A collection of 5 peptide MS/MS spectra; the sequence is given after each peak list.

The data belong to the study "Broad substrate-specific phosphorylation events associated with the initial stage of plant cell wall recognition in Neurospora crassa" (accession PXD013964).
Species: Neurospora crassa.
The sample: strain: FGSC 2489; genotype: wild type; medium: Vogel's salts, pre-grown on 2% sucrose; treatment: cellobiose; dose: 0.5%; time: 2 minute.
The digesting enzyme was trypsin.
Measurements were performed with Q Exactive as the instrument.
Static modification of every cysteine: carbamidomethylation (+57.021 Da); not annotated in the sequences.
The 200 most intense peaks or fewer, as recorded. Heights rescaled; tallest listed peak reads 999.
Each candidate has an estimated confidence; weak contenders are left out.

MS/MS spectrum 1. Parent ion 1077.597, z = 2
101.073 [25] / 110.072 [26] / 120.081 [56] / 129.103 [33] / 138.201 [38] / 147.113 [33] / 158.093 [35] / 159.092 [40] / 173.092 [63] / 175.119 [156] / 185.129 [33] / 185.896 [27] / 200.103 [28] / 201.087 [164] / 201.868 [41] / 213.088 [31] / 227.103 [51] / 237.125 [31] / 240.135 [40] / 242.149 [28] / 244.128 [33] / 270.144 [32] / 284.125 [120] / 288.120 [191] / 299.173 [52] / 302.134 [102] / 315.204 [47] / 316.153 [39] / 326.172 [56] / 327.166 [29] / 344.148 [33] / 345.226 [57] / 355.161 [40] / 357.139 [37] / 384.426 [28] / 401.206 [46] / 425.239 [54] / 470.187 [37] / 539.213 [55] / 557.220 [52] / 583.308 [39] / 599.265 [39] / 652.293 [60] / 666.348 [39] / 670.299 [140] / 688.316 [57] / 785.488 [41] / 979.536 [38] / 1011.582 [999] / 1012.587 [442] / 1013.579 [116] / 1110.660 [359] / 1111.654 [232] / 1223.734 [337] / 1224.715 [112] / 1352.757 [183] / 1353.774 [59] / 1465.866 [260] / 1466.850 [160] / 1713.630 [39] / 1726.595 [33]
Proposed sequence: AETADSILELVPEVVLEVAR with an M+1 precursor
Match confidence: 0.99
Could also be: none in contention
Mods: none | Formula: C95H161N23O33 | Monoisotopic mass: 2152.1627 Da | Matched intensity: 69%
Interpreted peaks: 1011.582 is y9; 1012.587 is y9 M+1; 1110.660 is y10; 1223.734 is y11; 1465.866 is y13; 1111.654 is y10 M+1; 288.120 is internal TAD; 201.087 is b2; 175.119 is y1; 670.299 is b7-H2O; 284.125 is b3-H2O; 302.134 is b3; 173.092 is a2; 688.316 is b7; 345.226 is y3; 326.172 is internal VPE; 425.239 is internal VPEV; 557.220 is b6-H2O; 227.103 is internal PE; 785.488 is y7; 355.161 is b4-H2O; 316.153 is internal DSI; 470.187 is b5-H2O; 158.093 is y1-NH3

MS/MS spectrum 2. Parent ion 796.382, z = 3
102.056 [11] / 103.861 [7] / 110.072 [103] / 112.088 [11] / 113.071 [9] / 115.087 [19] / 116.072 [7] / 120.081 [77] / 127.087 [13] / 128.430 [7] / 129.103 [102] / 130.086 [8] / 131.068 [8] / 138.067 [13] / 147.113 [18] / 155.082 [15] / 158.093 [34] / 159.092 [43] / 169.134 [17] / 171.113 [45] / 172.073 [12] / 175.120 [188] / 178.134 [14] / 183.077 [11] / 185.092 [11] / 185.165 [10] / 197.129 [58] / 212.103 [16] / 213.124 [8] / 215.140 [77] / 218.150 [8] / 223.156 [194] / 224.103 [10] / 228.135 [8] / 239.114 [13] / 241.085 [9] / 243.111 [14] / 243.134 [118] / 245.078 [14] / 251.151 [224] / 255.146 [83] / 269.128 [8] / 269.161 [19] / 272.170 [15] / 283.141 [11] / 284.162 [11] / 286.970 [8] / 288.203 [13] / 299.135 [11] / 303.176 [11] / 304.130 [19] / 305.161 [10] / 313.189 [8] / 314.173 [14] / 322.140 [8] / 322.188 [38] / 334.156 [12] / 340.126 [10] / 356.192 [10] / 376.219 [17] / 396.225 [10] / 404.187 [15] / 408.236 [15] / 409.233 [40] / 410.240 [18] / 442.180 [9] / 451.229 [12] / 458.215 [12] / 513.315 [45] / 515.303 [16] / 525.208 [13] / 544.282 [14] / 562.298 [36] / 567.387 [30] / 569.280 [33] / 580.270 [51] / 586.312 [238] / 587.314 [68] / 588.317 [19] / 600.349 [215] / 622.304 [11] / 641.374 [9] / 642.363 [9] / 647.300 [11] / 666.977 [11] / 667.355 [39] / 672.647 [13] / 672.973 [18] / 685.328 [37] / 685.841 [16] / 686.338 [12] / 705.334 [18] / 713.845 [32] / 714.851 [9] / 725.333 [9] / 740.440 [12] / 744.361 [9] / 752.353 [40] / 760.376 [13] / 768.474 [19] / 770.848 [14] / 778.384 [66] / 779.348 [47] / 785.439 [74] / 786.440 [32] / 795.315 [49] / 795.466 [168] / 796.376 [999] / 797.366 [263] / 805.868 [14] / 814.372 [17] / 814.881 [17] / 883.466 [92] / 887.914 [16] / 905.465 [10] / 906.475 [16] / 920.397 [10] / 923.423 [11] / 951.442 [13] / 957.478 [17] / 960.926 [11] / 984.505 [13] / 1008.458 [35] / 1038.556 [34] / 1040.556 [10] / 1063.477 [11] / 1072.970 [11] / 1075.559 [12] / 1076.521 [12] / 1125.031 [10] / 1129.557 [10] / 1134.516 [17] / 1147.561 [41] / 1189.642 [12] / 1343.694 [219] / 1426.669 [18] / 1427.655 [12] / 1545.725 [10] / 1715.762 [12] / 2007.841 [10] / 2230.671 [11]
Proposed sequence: IEAGPGSFSNGPSGGNGDAKPWQR with an M+1 precursor
Match confidence: 0.99
Could also be: none in contention
Mods: none | Formula: C102H152N32O35 | Monoisotopic mass: 2385.1098 Da | Matched intensity: 24%
Interpreted peaks: 586.312 is y4; 175.120 is y1; 243.134 is b2; 215.140 is a2; 120.081 is imm(F); 785.439 is y6; 587.314 is y4 M+1; 159.092 is imm(W); 685.328 is y13(2+); 1008.458 is y20(2+); 158.093 is y1-NH3; 569.280 is y4-NH3; 786.440 is y6 M+1; 713.845 is y14(2+); 588.317 is y4 M+2; 304.130 is internal SFS-H2O; 1426.669 is y14; 705.334 is y14-NH3(2+); 814.881 is y16(2+) M+1; 957.478 is y8; 814.372 is y16(2+); 887.914 is y17(2+); 212.103 is internal GPG; 314.173 is b3; 805.868 is y16-NH3(2+); 951.442 is y19-NH3(2+); 303.176 is y2; 283.141 is internal AGPG; 299.135 is internal GPGS; 102.056 is imm(E); 112.088 is imm(R-NH3); 1063.477 is y22-H2O(2+); 322.140 is internal SFS

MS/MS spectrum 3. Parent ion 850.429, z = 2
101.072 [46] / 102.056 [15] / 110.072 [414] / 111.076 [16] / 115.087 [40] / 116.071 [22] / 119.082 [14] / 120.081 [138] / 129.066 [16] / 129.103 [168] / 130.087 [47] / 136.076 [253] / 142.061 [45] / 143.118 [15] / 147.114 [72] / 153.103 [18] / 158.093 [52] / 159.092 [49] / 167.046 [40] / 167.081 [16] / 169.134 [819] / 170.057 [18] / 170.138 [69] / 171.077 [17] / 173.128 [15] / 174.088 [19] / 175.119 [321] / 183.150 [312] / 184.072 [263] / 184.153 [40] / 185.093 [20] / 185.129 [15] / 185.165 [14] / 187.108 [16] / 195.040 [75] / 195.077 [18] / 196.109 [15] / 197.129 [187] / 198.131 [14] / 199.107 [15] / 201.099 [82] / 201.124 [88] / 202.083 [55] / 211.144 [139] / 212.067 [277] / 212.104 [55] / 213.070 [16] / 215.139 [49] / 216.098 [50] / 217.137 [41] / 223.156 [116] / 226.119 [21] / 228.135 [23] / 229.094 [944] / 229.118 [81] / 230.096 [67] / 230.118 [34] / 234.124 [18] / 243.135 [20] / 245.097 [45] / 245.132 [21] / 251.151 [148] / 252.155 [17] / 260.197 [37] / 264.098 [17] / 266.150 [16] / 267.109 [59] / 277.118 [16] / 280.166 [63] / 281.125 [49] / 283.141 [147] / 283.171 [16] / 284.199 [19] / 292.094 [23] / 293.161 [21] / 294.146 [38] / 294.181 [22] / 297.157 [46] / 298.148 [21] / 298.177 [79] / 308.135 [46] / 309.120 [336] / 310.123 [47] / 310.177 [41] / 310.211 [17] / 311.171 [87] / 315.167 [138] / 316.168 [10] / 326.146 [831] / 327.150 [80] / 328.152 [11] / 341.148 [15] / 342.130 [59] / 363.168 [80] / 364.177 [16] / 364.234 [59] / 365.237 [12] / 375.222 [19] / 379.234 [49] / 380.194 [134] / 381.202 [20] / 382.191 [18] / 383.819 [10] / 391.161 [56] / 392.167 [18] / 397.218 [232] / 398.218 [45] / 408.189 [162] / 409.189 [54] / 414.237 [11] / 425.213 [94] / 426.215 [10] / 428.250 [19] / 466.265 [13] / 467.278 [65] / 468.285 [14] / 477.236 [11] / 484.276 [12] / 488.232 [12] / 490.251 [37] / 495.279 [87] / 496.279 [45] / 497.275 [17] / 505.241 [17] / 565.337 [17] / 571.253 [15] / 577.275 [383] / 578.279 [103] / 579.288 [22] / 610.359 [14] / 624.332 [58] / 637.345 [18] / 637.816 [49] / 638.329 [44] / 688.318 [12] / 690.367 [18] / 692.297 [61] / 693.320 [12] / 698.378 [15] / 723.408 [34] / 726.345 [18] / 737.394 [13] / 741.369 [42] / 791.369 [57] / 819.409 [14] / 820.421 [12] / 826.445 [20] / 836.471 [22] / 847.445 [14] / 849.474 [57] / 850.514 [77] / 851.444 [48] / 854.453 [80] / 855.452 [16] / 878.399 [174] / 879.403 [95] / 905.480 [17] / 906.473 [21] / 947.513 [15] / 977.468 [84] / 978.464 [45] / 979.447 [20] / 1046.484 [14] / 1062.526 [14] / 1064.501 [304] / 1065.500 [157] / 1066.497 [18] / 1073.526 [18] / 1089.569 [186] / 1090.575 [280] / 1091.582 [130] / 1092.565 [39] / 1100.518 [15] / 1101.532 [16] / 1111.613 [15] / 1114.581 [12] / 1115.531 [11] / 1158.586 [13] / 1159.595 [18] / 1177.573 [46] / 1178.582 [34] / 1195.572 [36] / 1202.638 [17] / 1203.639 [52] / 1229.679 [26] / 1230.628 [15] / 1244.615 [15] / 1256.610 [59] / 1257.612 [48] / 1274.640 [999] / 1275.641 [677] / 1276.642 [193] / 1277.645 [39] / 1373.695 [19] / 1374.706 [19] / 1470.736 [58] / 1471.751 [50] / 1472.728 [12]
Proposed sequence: NNPVPISVSVDTWDR with an M+1 precursor
Match confidence: 0.99
Could also be: none in contention
Mods: none | Formula: C74H115N21O25 | Monoisotopic mass: 1697.8373 Da | Matched intensity: 62%
Interpreted peaks: 1274.640 is y11; 229.094 is b2; 326.146 is b3; 169.134 is internal PV-CO; 1275.641 is y11 M+1; 577.275 is y4; 309.120 is b3-NH3; 175.119 is y1; 183.150 is internal PI-CO; 1064.501 is y9; 212.067 is b2-NH3; 397.218 is a4; 1276.642 is y11 M+2; 197.129 is internal PV; 878.399 is y7; 408.189 is b4-NH3; 1065.500 is y9 M+1; 211.144 is internal PI; 578.279 is y4 M+1; 879.403 is y7 M+1; 425.213 is b4; 201.124 is internal IS; 311.171 is internal NPV; 977.468 is y8; 201.099 is a2; 327.150 is b3 M+1; 298.177 is internal PIS; 170.138 is internal PV-CO M+1; 230.096 is b2 M+1; 280.166 is internal PIS-H2O; 692.297 is y5; 1256.610 is y11-H2O; 1470.736 is y13; 791.369 is y6; 212.104 is internal NP; 409.189 is b4-NH3 M+1; 158.093 is y1-NH3; 1471.751 is y13 M+1; 637.816 is y11(2+); 159.092 is imm(W); 1257.612 is y11-H2O M+1; 310.123 is b3-NH3 M+1; 308.135 is b3-H2O; 1177.573 is y10; 978.464 is y8 M+1; 398.218 is a4 M+1; 184.153 is internal PI-CO M+1; 1277.645 is y11 M+3; 1178.582 is y10 M+1; 294.181 is internal PVP; 298.148 is a3; 1373.695 is y12; 1374.706 is y12 M+1; 1066.497 is y9 M+2; 505.241 is b5-NH3; 310.211 is internal VPI; 187.108 is internal SV; 213.070 is b2-NH3 M+1; 173.128 is internal IS-CO; 198.131 is internal PV M+1; 1046.484 is y9-H2O; 484.276 is internal PISVS; 328.152 is b3 M+2; 426.215 is b4 M+1

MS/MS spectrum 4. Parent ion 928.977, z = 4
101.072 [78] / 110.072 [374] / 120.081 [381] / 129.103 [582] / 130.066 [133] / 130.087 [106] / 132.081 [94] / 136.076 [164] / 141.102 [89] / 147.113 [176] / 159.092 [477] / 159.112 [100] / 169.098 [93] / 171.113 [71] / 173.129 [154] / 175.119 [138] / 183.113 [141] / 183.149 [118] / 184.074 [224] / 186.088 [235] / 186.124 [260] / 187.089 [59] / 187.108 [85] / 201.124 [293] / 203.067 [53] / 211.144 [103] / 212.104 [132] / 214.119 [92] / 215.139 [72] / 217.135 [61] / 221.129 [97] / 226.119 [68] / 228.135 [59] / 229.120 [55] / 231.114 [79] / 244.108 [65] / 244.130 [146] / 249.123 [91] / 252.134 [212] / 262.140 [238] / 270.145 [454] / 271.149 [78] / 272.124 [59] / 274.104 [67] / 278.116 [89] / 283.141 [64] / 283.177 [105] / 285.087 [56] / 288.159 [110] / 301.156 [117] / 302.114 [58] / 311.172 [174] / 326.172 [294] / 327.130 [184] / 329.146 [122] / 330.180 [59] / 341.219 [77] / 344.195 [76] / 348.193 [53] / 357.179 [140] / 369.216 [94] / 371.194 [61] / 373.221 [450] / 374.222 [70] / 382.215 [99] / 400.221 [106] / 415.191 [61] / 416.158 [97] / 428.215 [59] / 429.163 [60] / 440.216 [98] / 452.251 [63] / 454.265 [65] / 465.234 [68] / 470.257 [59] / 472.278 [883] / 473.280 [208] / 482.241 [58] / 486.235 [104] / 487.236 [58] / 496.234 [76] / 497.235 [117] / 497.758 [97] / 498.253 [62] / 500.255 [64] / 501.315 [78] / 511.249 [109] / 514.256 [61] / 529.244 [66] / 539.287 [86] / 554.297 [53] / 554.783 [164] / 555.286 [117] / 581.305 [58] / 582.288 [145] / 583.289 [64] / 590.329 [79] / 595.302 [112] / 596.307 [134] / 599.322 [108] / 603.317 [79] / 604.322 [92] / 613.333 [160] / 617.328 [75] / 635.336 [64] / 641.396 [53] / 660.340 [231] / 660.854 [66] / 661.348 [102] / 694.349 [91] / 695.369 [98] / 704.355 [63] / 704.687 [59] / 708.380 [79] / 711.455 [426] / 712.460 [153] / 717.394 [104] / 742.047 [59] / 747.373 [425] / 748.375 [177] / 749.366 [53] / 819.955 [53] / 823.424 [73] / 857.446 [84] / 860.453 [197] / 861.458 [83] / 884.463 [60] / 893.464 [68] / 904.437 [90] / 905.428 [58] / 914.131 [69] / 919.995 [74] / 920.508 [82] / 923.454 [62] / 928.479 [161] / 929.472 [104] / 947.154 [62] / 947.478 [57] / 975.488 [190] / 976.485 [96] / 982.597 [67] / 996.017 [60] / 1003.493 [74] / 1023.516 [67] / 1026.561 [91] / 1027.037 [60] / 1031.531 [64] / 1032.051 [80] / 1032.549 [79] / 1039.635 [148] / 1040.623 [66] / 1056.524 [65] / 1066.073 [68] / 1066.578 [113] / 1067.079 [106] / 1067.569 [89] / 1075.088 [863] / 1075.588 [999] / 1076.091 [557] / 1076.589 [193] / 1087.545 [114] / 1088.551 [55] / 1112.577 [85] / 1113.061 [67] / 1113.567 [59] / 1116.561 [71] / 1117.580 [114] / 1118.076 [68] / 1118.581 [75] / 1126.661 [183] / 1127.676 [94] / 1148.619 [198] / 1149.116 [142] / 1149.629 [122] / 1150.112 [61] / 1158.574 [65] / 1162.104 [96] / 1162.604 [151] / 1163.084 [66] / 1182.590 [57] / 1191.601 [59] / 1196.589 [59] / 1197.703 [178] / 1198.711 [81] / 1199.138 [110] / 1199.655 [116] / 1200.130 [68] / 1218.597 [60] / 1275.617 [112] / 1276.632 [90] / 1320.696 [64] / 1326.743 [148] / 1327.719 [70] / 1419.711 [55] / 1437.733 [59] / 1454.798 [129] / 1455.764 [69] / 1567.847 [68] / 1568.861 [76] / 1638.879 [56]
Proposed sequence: GKDVNVPFHNVLPMVHPNDLVIGGWDISGMPLDK with an M+2 precursor
Match confidence: 0.98
Could also be: none in contention
Mods: none | Formula: C168H260N44O47S2 | Monoisotopic mass: 3709.8749 Da | Matched intensity: 38%
Interpreted peaks: 472.278 is y4; 129.103 is y1-H2O; 159.092 is imm(W); 747.373 is y7; 120.081 is imm(F); 110.072 is imm(H); 326.172 is internal PLD; 186.124 is b2; 262.140 is y2; 660.340 is y6; 473.280 is y4 M+1; 860.453 is y8; 975.488 is y9; 327.130 is internal PND; 748.375 is y7 M+1; 147.113 is y1; 311.172 is internal NVP; 554.783 is b10(2+); 928.479 is precursor(4+); 613.333 is b6; 1162.604 is b21(2+) M+1; 244.130 is y2-H2O; 596.307 is b6-NH3; 329.146 is internal DVN; 555.286 is b10(2+) M+1; 497.235 is b5-NH3; 301.156 is b3; 1275.617 is y12; 595.302 is b11-H2O(2+); 130.087 is y1-NH3; 400.221 is b4; 661.348 is y6 M+1; 382.215 is b4-H2O; 440.216 is internal PNDL; 497.758 is b9(2+); 416.158 is internal GGWD; 1162.104 is b21(2+); 976.485 is y9 M+1; 169.098 is b2-NH3; 604.322 is b11(2+); 249.123 is b5-NH3(2+); 539.287 is internal PNDLV; 1112.577 is b20(2+); 857.446 is b8; 861.458 is y8 M+1; 708.380 is internal PFHNVL; 603.317 is y5; 496.234 is internal PFHN; 344.195 is internal VPF; 1023.516 is y19-H2O(2+); 660.854 is b12(2+); 454.265 is y4-H2O; 283.141 is b3-H2O; 1320.696 is b12; 704.355 is b19(3+); 514.256 is b5; 884.463 is b16-NH3(2+); 1218.597 is y11; 428.215 is internal DVNV; 742.047 is b20(3+); 704.687 is b19(3+) M+1; 228.135 is internal IGG

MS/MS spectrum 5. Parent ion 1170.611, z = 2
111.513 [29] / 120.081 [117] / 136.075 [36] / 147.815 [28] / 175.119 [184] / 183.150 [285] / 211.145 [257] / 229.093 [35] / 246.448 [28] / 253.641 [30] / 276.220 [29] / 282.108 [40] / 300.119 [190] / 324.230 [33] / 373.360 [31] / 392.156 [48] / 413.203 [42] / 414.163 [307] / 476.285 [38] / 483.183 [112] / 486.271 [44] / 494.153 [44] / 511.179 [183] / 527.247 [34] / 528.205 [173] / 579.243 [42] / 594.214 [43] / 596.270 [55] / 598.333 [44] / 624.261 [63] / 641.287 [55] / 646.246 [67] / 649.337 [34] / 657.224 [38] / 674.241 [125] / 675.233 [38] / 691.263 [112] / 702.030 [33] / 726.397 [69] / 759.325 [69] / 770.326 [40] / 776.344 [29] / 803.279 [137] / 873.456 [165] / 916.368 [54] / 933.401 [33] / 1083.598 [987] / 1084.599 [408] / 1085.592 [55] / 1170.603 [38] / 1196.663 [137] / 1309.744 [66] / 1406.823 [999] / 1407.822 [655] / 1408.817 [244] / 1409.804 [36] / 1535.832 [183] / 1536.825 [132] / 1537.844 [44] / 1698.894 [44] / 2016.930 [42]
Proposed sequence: LPSDNNYEPLLPIFQYFLR with an M+1 precursor
Match confidence: 0.99
Could also be: none in contention
Mods: none | Formula: C112H163N25O30 | Monoisotopic mass: 2338.1998 Da | Matched intensity: 81%
Interpreted peaks: 1406.823 is y11; 1083.598 is y8; 1407.822 is y11 M+1; 1084.599 is y8 M+1; 414.163 is internal PSDN; 183.150 is a2; 211.145 is b2; 1408.817 is y11 M+2; 300.119 is internal PSD; 175.119 is y1; 1535.832 is y12; 528.205 is internal PSDNN; 873.456 is y6; 1196.663 is y9; 1536.825 is y12 M+1; 120.081 is imm(F); 691.263 is internal PSDNNY; 726.397 is y5; 1309.744 is y10; 624.261 is b6-NH3; 641.287 is b6; 916.368 is b8-NH3; 392.156 is internal NNY; 1698.894 is y13; 598.333 is y4; 486.271 is internal PIFQ; 413.203 is b4; 282.108 is internal PSD-H2O; 136.075 is imm(Y); 229.093 is internal NN; 649.337 is internal PIFQY; 527.247 is b5; 933.401 is b8; 324.230 is internal PLL